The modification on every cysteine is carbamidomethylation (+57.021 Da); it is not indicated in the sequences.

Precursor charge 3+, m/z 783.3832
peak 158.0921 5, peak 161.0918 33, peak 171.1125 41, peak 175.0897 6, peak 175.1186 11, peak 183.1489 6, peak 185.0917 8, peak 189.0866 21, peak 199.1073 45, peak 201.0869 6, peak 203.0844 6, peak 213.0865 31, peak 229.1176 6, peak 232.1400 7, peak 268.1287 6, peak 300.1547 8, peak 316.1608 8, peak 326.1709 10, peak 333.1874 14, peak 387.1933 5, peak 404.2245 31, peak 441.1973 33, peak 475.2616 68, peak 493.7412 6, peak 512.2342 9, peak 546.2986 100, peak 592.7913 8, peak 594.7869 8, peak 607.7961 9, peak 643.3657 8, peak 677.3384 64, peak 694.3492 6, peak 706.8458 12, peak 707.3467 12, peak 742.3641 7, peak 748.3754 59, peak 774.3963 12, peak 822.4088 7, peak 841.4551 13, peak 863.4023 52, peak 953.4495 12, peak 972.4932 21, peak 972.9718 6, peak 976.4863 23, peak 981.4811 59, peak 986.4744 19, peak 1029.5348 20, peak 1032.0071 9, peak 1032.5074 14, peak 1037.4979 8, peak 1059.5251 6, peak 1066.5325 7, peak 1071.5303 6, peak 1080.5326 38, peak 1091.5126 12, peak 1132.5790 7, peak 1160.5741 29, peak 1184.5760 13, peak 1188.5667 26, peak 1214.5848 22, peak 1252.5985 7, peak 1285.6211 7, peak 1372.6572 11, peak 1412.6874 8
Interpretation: TSPTPIRFEMPDLDAMAAATGR [99%]
Calculated mass: 2347.1301 Da | Precursor error: -1.0 ppm | Share of listed intensity explained: 80% | Bonds covered: 16 of 21 | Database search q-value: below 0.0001 | Protein: Probable cytosol aminopeptidase (pepA, Q5LQN5) | Organism: Ruegeria pomeroyi
Peak annotations: 158.0921 (y1-NH3), 161.0918 (a2), 171.1125 (int(PT-CO)), 175.0897 (int(AM-CO)), 175.1186 (y1), 185.0917 (int(SP)), 189.0866 (b2), 199.1073 (int(PT)), 203.0844 (int(AM)), 213.0865 (int(PD)), 229.1176 (int(DL)), 232.1400 (y2), 268.1287 (b3-H2O), 300.1547 (int(LDA)), 316.1608 (y3-NH3), 326.1709 (int(PDL)), 333.1874 (y3), 404.2245 (y4), 441.1973 (int(PDLD)), 475.2616 (y5), 512.2342 (int(PDLDA)), 546.2986 (y6), 594.7869 (y12 2+), 677.3384 (y7), 748.3754 (y8), 774.3963 (int(PIRFEM)), 863.4023 (y9), 976.4863 (y10), 981.4811 (y18 2+), 1029.5348 (b9), 1032.0071 (y19 2+), 1032.5074 (y19 2+ M+1), 1071.5303 (y20-H2O 2+), 1080.5326 (y20 2+), 1091.5126 (y11), 1132.5790 (a10), 1160.5741 (b10), 1188.5667 (y12), 1372.6572 (b12)

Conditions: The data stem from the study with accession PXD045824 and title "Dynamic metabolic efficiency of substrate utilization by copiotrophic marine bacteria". Species listed for the study: Alteromonas macleodii and Ruegeria pomeroyi DSS-3. Sample details: strain: DSS-3; material: cells; medium: acetate. Digestion of the proteins employed trypsin. Spectra were acquired on Orbitrap Fusion.